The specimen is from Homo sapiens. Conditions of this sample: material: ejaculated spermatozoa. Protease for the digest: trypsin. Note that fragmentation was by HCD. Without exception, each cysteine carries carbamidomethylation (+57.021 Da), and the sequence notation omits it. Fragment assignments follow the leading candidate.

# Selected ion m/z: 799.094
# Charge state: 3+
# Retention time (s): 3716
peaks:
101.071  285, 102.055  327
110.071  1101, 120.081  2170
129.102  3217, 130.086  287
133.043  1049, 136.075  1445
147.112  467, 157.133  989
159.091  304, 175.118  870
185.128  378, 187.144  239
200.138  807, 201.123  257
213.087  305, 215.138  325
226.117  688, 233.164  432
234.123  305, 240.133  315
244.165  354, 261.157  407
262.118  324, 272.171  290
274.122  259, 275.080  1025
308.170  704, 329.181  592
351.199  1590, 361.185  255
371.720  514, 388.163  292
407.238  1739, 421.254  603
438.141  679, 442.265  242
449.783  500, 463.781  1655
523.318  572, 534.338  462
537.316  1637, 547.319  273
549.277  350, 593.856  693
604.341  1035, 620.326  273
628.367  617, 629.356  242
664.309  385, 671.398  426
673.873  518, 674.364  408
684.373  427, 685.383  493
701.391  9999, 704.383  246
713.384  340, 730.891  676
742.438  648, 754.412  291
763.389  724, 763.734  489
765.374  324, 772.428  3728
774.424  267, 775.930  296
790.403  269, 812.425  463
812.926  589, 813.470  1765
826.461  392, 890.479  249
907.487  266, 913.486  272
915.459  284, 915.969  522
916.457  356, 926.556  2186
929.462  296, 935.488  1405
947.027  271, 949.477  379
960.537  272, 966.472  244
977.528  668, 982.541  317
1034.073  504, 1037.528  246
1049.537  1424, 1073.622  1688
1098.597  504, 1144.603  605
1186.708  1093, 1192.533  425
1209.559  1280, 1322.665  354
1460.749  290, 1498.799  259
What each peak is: 110.071 H immonium, 120.081 F immonium, 133.043 C(cam) immonium, 136.075 Y immonium, 157.133 int(AI-CO), 175.118 y1, 185.128 int(AI), 187.144 int(TL-CO), 215.138 int(TL), 226.117 int(APG), 233.164 int(IF-CO), 261.157 int(IF), 274.122 int(IC), 275.080 int(CN), 308.170 b3, 329.181 int(GGTL), 351.199 y7++, 371.720 b7++, 388.163 int(ICN), 407.238 b8++, 421.254 b4, 438.141 int(CNY), 463.781 b9++, 534.338 b5, 537.316 b10++, 547.319 y5, 593.856 b11++, 604.341 y6, 671.398 b6, 673.873 b12++, 701.391 y7, 730.891 b13++, 742.438 b7, 754.412 y8-H2O, 772.428 y8, 812.425 b14++, 812.926 b14++ 13C, 813.470 b8, 915.969 b17-H2O++, 916.457 b17-NH3++, 926.556 b9, 935.488 y9, 1049.537 y10, 1073.622 b10, 1186.708 b11, 1192.533 y11-NH3, 1209.559 y11
Shortlist:
* IGHIIHAAIFICNYAPGGTLTR: 99%
Modifications: only the fixed ones | Calculated monoisotopic mass: 2394.2631 Da | Intensity explained: 71% | Cleavages seen: 16 of 21 | Source protein: GLIPR1-like protein 2 (GLIPR1L2, Q4G1C9) | Precursor neutral mass: 2394.260 Da